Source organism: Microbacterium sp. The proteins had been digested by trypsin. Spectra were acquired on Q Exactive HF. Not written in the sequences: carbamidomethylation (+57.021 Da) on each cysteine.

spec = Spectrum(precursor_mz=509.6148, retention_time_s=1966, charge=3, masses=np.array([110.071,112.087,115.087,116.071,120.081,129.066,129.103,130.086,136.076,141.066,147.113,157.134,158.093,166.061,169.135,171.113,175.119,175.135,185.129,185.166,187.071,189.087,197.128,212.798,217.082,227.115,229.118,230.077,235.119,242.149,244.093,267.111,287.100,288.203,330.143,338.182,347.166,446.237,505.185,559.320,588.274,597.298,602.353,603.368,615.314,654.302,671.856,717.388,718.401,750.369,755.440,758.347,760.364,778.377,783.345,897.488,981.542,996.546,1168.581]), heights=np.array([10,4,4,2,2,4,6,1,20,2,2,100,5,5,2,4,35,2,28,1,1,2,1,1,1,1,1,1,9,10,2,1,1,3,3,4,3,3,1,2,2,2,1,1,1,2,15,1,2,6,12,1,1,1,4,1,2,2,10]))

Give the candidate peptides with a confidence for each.
ALGADTSRPVLVGDR
Match confidence: 99%

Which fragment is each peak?
  157.134 a2
  175.119 y1
  185.129 b2
  671.856 y13^2+
  755.440 y7
  242.149 b3
  158.093 y1-NH3
  129.066 internal GA
  112.087 immonium R-NH3
  171.113 internal LG
  330.143 y3-NH3
  347.166 y3
  446.237 y4
  981.542 y9-NH3
  189.087 internal TS
  244.093 internal GAD
  559.320 y5
  169.135 internal PV-CO
  217.082 internal DT
  197.128 internal PV
  187.071 internal AD

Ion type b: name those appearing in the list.
b2 and b3.

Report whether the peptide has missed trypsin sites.
Zero missed sites.

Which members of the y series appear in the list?
y1, y3, y4, y5, y7 and y13.